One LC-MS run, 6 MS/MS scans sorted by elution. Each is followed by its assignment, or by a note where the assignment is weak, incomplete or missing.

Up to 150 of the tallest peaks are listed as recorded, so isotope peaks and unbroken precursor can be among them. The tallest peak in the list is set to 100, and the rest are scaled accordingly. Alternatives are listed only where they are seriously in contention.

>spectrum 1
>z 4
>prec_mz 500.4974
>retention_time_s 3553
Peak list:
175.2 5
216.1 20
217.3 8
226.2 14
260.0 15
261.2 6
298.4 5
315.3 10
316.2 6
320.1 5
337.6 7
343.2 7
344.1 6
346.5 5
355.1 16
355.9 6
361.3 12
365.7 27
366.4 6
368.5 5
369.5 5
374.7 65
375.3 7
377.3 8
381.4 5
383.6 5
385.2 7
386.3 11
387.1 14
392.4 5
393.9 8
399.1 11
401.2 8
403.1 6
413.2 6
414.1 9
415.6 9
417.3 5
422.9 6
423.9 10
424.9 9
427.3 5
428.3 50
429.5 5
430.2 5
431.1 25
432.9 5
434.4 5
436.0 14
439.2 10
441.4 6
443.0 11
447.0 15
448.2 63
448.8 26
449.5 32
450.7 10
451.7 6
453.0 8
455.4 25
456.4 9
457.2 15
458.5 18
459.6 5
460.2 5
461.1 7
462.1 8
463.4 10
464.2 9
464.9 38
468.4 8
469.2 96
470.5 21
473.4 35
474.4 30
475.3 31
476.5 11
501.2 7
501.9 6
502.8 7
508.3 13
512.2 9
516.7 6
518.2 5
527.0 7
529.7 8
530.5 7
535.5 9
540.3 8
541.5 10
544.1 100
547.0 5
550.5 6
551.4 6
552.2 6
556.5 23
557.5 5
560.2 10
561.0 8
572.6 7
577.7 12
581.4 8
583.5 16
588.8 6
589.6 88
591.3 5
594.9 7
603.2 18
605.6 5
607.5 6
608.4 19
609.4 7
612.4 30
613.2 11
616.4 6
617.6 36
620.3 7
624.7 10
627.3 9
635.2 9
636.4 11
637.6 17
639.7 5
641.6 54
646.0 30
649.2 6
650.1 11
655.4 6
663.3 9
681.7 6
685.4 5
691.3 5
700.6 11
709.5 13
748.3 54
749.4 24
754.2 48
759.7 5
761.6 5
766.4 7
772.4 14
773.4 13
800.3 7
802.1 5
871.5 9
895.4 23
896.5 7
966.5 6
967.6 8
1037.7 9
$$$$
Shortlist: {"SKVC(+57.02)PKPFAAFGTC(+57.02)SWR": "firm, 99%"}
Calculated mass: 1997.9604 Da; Mass error: +0.0 ppm; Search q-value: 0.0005
Peak identities: 175.2: y1, 216.1: b2, 315.3: b3, 361.3: y2, 448.2: y3, 457.2: b4-H2O or y7^2+, 464.9: b13^3+, 475.3: b4, 476.5: b4 isotope, 508.3: b9^2+, 544.1: b10^2+, 608.4: y4 or b11-H2O^2+, 617.6: b11^2+, 646.0: b12^2+, 766.4: y6, 895.4: y7-H2O

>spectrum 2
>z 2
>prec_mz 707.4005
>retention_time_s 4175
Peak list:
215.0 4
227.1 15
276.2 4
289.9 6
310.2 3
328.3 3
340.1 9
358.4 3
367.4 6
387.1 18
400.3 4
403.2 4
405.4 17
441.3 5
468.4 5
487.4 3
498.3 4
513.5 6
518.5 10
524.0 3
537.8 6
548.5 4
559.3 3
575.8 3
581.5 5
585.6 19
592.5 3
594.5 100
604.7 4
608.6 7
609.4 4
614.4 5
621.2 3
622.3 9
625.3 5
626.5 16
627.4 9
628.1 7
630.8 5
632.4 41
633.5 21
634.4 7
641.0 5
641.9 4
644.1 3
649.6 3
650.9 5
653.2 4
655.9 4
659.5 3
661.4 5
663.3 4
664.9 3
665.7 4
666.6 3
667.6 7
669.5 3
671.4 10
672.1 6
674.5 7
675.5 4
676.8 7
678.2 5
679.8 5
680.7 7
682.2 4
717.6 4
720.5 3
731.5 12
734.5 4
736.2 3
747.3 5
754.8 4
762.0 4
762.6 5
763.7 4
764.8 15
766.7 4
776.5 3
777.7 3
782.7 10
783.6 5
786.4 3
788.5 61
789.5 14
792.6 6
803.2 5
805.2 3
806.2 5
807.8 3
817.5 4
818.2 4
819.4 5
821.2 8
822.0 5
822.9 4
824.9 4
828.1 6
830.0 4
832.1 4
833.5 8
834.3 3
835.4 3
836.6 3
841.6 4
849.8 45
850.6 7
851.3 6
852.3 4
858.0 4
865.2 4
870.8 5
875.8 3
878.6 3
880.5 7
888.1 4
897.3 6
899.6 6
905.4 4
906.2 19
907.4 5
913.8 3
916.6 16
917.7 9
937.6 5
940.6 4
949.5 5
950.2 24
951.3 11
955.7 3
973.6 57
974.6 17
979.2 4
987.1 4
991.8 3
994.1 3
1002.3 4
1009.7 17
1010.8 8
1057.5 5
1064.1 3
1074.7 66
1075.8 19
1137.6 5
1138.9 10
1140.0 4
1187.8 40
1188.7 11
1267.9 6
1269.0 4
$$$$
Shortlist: none found

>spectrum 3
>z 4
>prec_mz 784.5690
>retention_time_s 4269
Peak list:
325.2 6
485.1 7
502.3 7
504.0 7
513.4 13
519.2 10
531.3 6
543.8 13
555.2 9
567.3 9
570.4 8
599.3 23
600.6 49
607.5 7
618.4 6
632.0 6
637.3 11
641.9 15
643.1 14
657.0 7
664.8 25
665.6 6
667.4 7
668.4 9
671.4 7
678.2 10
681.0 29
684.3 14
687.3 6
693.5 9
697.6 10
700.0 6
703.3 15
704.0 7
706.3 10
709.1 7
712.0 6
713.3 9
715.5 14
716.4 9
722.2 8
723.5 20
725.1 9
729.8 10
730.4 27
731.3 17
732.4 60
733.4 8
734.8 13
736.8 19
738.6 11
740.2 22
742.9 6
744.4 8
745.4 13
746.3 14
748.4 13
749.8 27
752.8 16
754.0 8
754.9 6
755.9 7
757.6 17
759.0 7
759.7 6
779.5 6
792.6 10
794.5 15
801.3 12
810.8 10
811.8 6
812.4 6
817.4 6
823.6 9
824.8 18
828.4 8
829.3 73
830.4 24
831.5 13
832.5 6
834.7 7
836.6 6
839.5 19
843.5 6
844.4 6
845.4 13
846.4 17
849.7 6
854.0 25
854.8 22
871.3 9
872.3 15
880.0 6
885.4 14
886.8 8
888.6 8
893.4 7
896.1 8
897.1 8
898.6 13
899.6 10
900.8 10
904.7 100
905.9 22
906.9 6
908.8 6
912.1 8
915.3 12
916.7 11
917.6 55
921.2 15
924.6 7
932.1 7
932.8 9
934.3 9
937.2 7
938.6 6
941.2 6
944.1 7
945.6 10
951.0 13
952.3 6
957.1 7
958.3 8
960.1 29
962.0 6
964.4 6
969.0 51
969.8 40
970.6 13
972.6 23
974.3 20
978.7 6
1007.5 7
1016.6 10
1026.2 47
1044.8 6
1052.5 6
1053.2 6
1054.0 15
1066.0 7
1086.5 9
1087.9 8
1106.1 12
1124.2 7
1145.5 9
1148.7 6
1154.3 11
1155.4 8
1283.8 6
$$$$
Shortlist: {"WHC(+57.02)SEEPC(+57.02)LETC(+57.02)SVYGDGHYTTFDGK": "firm, 99%"}
Calculated mass: 3134.2481 Da; Mass error: -0.4 ppm; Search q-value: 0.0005; Taxon: Gallus gallus
Peak identities: 543.8: b8^2+, 567.3: y5, 600.6: b9^2+, 664.8: b10^2+, 668.4: y6, 715.5: b11^2+, 730.4: y13^2+, 829.3: b6, 830.4: b6 isotope, 854.0: y15^2+, 904.7: y16^2+, 969.0: y17^2+, 1154.3: y20^2+

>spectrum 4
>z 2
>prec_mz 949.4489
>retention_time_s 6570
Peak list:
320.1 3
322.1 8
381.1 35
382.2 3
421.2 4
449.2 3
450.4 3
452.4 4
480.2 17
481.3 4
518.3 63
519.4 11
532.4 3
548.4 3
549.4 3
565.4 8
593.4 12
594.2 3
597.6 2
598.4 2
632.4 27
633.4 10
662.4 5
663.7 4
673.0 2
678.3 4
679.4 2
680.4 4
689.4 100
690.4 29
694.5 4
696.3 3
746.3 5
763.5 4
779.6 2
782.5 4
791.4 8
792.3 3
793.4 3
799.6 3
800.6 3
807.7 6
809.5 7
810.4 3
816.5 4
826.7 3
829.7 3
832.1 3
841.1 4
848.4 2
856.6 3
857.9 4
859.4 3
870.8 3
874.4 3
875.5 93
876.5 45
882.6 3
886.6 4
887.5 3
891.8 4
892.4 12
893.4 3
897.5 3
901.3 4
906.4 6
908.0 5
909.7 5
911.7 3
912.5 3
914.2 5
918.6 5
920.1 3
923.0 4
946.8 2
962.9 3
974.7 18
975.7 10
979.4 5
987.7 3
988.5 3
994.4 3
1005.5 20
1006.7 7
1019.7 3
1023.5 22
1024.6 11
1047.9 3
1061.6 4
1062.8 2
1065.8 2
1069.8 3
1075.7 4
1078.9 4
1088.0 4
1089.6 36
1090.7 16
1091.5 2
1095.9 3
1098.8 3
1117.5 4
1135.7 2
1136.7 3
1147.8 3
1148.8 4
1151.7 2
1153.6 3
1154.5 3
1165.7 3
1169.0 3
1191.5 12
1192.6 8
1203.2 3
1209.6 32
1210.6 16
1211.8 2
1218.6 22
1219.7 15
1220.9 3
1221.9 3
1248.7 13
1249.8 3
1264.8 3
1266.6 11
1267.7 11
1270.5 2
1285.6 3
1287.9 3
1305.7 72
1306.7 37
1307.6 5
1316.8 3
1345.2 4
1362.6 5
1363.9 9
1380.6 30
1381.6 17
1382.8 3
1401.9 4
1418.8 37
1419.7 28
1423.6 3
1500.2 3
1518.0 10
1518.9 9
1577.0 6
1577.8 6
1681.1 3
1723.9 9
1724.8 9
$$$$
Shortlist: {"C(+57.02)GYVLSEDVWGNPVFR": "firm, 99%"}
Calculated mass: 1896.8829 Da; Mass error: +0.2 ppm; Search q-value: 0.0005; Taxon: Gallus gallus
Peak identities: 322.1: y2, 381.1: b3, 382.2: b3 isotope, 421.2: y3, 480.2: b4, 481.3: b4 isotope, 518.3: y4, 519.4: y4 isotope, 565.4: a5, 593.4: b5, 632.4: y5, 633.4: y5 isotope, 680.4: b6, 689.4: y6, 690.4: y6 isotope, 791.4: b7-H2O, 792.3: b7-H2O isotope, 809.5: b7, 810.4: b7 isotope, 875.5: y7, 876.5: y7 isotope, 906.4: b8-H2O, 974.7: y8, 975.7: y8 isotope, 1005.5: b9-H2O, 1006.7: b9-H2O isotope, 1023.5: b9, 1024.6: b9 isotope, 1089.6: y9, 1090.7: y9 isotope, 1191.5: b10-H2O, 1192.6: b10-H2O isotope, 1209.6: b10, 1210.6: b10 isotope, 1218.6: y10, 1219.7: y10 isotope, 1248.7: b11-H2O, 1249.8: b11-H2O isotope, 1266.6: b11, 1267.7: b11 isotope, 1305.7: y11, 1306.7: y11 isotope, 1362.6: b12-H2O, 1380.6: b12, 1381.6: b12 isotope, 1418.8: y12, 1419.7: y12 isotope, 1518.0: y13, 1518.9: y13 isotope, 1723.9: b15, 1724.8: b15 isotope

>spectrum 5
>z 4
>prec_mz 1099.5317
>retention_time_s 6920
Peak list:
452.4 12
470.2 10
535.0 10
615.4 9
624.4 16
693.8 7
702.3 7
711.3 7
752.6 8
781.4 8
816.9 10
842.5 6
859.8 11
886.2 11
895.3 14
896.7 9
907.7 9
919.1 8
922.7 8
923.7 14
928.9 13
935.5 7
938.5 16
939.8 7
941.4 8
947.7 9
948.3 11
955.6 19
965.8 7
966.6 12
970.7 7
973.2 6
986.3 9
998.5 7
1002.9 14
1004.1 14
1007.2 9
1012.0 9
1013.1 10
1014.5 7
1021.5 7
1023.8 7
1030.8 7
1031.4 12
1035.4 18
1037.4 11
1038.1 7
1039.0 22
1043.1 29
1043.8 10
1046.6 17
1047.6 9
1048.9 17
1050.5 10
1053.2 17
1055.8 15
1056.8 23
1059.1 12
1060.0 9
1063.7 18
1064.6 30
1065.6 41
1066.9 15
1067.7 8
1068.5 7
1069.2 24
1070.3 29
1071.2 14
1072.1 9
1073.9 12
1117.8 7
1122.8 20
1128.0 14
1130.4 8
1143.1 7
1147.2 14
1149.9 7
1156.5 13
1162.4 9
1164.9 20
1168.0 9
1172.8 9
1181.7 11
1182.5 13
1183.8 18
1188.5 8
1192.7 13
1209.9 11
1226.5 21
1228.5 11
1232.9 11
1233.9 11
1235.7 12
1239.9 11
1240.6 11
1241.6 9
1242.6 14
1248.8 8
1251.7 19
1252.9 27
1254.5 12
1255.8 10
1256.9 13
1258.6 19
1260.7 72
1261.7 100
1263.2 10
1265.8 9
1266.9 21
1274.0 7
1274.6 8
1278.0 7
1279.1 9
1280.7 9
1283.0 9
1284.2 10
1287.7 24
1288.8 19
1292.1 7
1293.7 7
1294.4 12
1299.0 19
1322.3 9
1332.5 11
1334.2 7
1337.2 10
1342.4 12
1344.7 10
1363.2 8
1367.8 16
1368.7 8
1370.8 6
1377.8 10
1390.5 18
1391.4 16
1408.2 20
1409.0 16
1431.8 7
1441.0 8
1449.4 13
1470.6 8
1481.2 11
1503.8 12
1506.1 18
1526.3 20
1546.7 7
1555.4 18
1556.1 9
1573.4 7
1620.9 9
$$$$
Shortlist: unidentified

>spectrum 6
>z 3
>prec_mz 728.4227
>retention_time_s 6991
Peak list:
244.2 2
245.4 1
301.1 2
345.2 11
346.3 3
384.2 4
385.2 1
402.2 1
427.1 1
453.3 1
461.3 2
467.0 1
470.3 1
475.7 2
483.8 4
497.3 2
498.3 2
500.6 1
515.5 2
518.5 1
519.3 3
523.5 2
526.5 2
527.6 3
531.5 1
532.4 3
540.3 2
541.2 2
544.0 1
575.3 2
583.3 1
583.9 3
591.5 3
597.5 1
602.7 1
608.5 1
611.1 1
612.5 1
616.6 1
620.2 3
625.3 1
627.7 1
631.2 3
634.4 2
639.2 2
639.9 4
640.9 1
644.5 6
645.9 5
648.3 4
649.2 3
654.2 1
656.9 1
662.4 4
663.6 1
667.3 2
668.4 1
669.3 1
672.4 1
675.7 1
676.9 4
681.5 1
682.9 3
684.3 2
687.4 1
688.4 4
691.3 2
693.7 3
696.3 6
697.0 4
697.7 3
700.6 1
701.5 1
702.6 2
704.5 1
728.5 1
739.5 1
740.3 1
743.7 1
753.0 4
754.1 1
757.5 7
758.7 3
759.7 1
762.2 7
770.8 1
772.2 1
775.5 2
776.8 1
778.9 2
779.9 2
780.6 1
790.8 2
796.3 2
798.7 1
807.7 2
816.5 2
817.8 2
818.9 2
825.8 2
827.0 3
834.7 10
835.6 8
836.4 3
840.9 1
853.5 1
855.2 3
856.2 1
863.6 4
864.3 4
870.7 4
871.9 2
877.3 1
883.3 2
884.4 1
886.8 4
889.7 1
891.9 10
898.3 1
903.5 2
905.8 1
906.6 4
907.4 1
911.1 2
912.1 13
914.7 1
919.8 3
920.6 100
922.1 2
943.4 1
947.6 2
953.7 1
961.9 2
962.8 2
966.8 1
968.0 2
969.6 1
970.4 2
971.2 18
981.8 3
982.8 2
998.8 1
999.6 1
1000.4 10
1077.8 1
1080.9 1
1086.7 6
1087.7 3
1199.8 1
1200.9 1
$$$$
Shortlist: {"LNRNNLQLLSELLFLGTPK": "firm, 99%"}
Calculated mass: 2182.2474 Da; Mass error: -0.5 ppm; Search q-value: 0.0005; Taxon: Gallus gallus
Peak identities: 345.2: y3, 497.3: y5-H2O, 540.3: b9^2+, 583.9: b10^2+, 662.4: y6, 757.5: y7-H2O, 758.7: y7-H2O isotope, 834.7: y15-H2O^2+ or b14^2+, 1000.4: y9-NH3

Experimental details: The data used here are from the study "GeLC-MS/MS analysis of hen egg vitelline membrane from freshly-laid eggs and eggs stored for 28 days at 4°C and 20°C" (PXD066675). The biological material was derived from Gallus gallus. The proteins had been digested by trypsin. Which instrument? LTQ Orbitrap Velos. Fragment tolerance: 0.5 m/z.